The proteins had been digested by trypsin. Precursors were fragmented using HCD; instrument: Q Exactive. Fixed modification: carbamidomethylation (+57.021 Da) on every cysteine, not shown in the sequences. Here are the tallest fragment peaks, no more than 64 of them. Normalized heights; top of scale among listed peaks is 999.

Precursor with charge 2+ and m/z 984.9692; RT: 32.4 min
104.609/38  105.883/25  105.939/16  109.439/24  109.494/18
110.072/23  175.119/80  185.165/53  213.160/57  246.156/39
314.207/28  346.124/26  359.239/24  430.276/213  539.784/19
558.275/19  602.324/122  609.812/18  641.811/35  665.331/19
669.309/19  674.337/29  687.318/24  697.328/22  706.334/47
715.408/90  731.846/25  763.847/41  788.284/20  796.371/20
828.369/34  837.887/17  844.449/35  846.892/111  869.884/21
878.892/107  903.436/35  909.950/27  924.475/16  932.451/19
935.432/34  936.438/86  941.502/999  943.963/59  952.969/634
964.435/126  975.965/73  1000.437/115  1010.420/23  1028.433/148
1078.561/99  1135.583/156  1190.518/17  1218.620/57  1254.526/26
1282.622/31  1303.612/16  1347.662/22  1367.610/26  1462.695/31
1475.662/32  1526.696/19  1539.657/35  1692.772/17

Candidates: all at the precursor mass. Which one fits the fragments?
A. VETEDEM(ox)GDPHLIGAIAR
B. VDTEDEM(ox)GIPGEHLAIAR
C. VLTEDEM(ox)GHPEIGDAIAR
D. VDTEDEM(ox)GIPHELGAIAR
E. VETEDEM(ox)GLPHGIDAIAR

Answer: C
In terms of matched b and y ions, the counts are 6 for A, 6 for B, 27 for C, 6 for D and 8 for E.

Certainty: almost certain
Matched peaks: y9 = 941.502, p-CH4SO++ = 952.969, y4 = 430.276, y11 = 1135.583, b9 = 1028.433, b9-CH4SO = 964.435, y6 = 602.324, a9 = 1000.437, y16-CH4SO++ = 846.892, y16++ = 878.892, y10 = 1078.561, y7 = 715.408, y1 = 175.119, p-H2O++ = 975.965, y12-CH4SO = 1218.620, b2 = 213.160, a2 = 185.165, y13++ = 706.334, y14++ = 763.847, y2 = 246.156, y17-CH4SO++ = 903.436, y12++ = 641.811, y8 = 844.449, b14 = 1539.657, y17++ = 935.432, y15++ = 828.369, b14-CH4SO = 1475.662, y14-CH4SO = 1462.695, y12 = 1282.622, y13-CH4SO++ = 674.337, b3 = 314.207, b11 = 1254.526, int. TED = 346.124, b12 = 1367.610, y14-CH4SO++ = 731.846, y3 = 359.239, b6 = 687.318, imm H = 110.072, b9-H2O = 1010.420, y13-CH4SO = 1347.662, y13-H2O++ = 697.328, y16-H2O++ = 869.884, y15-CH4SO++ = 796.371, y14 = 1526.696, b6-H2O = 669.309, y10++ = 539.784, b5 = 558.275, y12-CH4SO++ = 609.812, y16-CH4SO = 1692.772, y9-NH3 = 924.475, b12-CH4SO = 1303.612